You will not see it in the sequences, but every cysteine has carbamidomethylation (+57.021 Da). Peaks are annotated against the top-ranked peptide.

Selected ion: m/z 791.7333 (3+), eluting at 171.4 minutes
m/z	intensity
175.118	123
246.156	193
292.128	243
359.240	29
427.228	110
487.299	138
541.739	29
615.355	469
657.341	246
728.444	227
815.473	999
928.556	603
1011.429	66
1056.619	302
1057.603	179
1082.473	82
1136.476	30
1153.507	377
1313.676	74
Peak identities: 175.12 (y(1)), 246.16 (y(2)), 359.24 (y(3)), 487.30 (y(4)), 615.36 (y(5)), 728.44 (y(6)), 815.47 (y(7)), 928.56 (y(8)), 1056.62 (y(9)), 427.23 (b(4)), 1011.43 (b(9)), 1082.47 (b(10)), 1153.51 (b(11)), 1136.48 (b(11)-NH3), 292.13 (int YQ)
Matches:
1. LAQNPQDDEAAYQLSIQQLAR via the M+1 peak - 90%
Modified residues: none
Neutral mass: 2372.178 Da (M+1 peak)
Order not fixed by the main ion series: L1-N4, P5-E9

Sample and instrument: Species sampled: Pseudomonas putida KT2440. Proteins were proteolysed with trypsin. Source instrument: LTQ Orbitrap XL.